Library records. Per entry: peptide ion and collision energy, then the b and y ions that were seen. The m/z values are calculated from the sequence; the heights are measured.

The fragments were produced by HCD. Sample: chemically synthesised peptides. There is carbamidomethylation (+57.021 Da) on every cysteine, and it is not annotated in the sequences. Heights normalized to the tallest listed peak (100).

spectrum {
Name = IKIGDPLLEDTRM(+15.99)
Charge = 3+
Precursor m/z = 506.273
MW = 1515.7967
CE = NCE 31
m=990.492 h=2 "y8"
m=893.440 h=2 "y7"
m=850.540 h=8 "b8"
m=780.356 h=61 "y6"
m=737.456 h=78 "b7"
m=702.364 h=3 "y12(2+)"
m=667.272 h=100 "y5"
m=638.316 h=2 "y11(2+)"
m=624.372 h=34 "b6"
m=538.229 h=59 "y4"
m=527.319 h=23 "b5"
m=495.750 h=7 "y8(2+)"
m=425.773 h=6 "b8(2+)"
m=423.202 h=50 "y3"
m=412.292 h=3 "b4"
m=390.681 h=11 "y6(2+)"
m=369.231 h=9 "b7(2+)"
m=355.270 h=2 "b3"
m=334.139 h=2 "y5(2+)"
m=322.154 h=5 "y2"
m=312.689 h=24 "b6(2+)"
m=264.163 h=2 "b5(2+)"
m=242.186 h=9 "b2"
m=166.053 h=9 "y1"
}

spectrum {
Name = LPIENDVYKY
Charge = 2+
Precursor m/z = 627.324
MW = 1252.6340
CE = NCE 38
m=1140.557 h=6 "y9"
m=1043.504 h=13 "y8"
m=930.420 h=18 "y7"
m=801.378 h=8 "y6"
m=781.409 h=5 "b7"
m=687.335 h=5 "y5"
m=682.341 h=28 "b6"
m=572.308 h=7 "y4"
m=570.782 h=12 "y9(2+)"
m=567.314 h=5 "b5"
m=522.256 h=1 "y8(2+)"
m=473.239 h=30 "y3"
m=453.271 h=11 "b4"
m=324.228 h=9 "b3"
m=310.176 h=100 "y2"
m=211.144 h=95 "b2"
m=182.081 h=19 "y1"
}

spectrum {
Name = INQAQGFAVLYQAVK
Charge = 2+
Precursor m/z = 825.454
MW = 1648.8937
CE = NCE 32
m=1422.774 h=5 "y13"
m=1294.715 h=38 "y12"
m=1223.678 h=43 "y11"
m=1095.620 h=95 "y10"
m=1042.568 h=1 "b10"
m=1038.598 h=25 "y9"
m=929.484 h=4 "b9"
m=891.530 h=59 "y8"
m=830.416 h=3 "b8"
m=820.493 h=38 "y7"
m=759.378 h=3 "b7"
m=721.424 h=67 "y6"
m=612.343 h=3 "y11(2+)"
m=608.340 h=66 "y5"
m=555.289 h=9 "b5"
m=445.277 h=41 "y4"
m=427.230 h=39 "b4"
m=356.193 h=100 "b3"
m=317.218 h=35 "y3"
m=246.181 h=18 "y2"
m=228.134 h=73 "b2"
m=147.113 h=26 "y1"
}

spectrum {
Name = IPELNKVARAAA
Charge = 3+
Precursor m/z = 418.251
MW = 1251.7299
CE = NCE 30
m=1042.600 h=3 "y10"
m=913.558 h=12 "y9"
m=800.474 h=14 "y8"
m=570.330 h=100 "y11(2+)"
m=558.336 h=29 "y6"
m=521.804 h=19 "y10(2+)"
m=459.267 h=43 "y5"
m=457.283 h=12 "y9(2+)"
m=400.741 h=4 "y8(2+)"
m=388.230 h=5 "y4"
m=343.719 h=2 "y7(2+)"
m=340.187 h=10 "b3"
m=279.672 h=3 "y6(2+)"
m=211.144 h=7 "b2"
}

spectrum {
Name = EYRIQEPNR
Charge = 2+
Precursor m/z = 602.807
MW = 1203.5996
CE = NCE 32
m=1030.495 h=12 "b8"
m=819.400 h=35 "b6"
m=756.400 h=19 "y6"
m=690.357 h=12 "b5"
m=643.316 h=13 "y5"
m=538.286 h=100 "y8(2+)"
m=515.257 h=10 "y4"
m=456.754 h=4 "y7(2+)"
m=449.214 h=8 "b3"
m=386.215 h=44 "y3"
m=175.119 h=17 "y1"
}

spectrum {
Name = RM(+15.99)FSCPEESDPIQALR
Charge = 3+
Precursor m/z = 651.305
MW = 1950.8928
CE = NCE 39
m=1255.472 h=1 "b10"
m=1254.632 h=1 "y11"
m=1157.580 h=2 "y10"
m=1028.537 h=9 "y9"
m=924.370 h=5 "b7"
m=899.495 h=12 "y8"
m=812.462 h=7 "y7"
m=698.275 h=43 "b5"
m=697.436 h=100 "y6"
m=600.383 h=11 "y5"
m=538.244 h=8 "b4"
m=487.299 h=20 "y4"
m=451.212 h=5 "b3"
m=359.240 h=8 "y3"
m=349.221 h=6 "y6(2+)"
m=304.144 h=3 "b2"
m=288.203 h=4 "y2"
m=269.626 h=2 "b4(2+)"
m=175.119 h=14 "y1"
}